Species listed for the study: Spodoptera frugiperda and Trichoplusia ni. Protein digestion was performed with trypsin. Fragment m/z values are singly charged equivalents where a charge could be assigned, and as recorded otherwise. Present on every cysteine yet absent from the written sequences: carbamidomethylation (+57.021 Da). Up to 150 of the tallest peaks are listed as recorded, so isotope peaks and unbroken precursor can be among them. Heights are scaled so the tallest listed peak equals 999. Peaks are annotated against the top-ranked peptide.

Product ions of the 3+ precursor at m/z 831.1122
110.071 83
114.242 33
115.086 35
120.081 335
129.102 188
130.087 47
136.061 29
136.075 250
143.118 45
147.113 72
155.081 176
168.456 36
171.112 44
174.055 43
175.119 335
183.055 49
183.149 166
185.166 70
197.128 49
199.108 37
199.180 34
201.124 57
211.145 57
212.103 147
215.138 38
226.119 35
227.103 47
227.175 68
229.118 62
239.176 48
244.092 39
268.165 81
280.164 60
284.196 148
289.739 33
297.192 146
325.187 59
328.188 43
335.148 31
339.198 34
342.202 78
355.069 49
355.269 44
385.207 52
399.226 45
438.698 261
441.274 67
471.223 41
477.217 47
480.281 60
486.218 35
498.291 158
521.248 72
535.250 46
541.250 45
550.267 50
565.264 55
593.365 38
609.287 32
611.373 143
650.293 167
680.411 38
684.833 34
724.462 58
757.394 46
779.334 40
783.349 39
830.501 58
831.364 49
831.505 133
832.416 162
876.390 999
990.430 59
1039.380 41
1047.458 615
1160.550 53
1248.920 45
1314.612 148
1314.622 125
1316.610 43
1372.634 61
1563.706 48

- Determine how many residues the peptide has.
  Peptide length = 24 residues.

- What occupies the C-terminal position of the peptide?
  Arginine (R).

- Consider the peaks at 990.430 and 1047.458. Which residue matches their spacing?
  The match is glycine (G): gap 57.028, residue mass 57.021.

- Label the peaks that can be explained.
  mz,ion
876.390,y7
1047.458,y9
175.119,y1
438.698,y7^2+
155.081,internal-GP
650.293,y5
183.149,internal-PL-CO
498.291,b5
1314.612,y12
284.196,b3
212.103,internal-NP
611.373,b6
268.165,internal-PLG
342.202,internal-DLL
521.248,y4
227.175,internal-LL
441.274,internal-IVDL
229.118,internal-DL
480.281,b5-H2O
325.187,internal-LGPG
990.430,y8
724.462,b7
201.124,internal-DL-CO
211.145,internal-PL
1160.550,y10
385.207,internal-GIVD
227.103,internal-PE
143.118,a2
171.112,b2
328.188,internal-IVD
779.334,y6
244.092,internal-EN
593.365,b6-H2O
199.108,internal-PE-CO
199.180,internal-LL-CO
609.287,y11^2+

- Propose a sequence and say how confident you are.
  LGIVDLLVSPLGPGLGNPEENTMR
Reliability: 0.99

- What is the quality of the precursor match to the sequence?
  Compared with the calculated m/z (831.1123), the error amounts to -0.2 ppm.

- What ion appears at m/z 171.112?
  Peak at m/z 171.112, assigned b2: the first 2 residues (LG), charge 1+.

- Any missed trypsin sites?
  Missed cleavages: none.